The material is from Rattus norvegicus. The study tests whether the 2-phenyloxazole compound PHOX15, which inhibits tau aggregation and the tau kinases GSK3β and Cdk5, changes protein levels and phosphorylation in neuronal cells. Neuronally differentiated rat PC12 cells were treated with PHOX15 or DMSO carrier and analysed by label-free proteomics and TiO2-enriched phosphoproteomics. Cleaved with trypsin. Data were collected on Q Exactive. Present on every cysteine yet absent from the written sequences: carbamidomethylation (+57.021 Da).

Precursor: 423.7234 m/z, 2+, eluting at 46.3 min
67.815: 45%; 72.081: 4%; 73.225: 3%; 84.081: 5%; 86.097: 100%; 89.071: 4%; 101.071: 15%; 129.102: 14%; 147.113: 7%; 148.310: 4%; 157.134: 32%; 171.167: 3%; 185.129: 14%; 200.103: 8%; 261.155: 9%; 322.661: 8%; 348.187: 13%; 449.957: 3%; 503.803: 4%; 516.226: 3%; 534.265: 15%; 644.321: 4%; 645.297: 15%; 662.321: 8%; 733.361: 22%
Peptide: LAQWSNK [very likely]
Modified residues: none; Mass error: -8.6 ppm; Explained intensity: 78%; Cleavages seen: 6 of 6; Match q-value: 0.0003; Measured neutral mass: 845.432 Da; Order taken from the database: none
Peaks accounted for: 84.08 (imm K-NH3), 86.10 (imm L/I), 101.07 (imm Q), 129.10 (y1-H2O), 147.11 (y1), 157.13 (a2), 185.13 (b2), 200.10 (int AQ), 261.16 (y2), 322.66 (y5-H2O++), 348.19 (y3), 534.27 (y4), 645.30 (y5-NH3), 662.32 (y5), 733.36 (y6)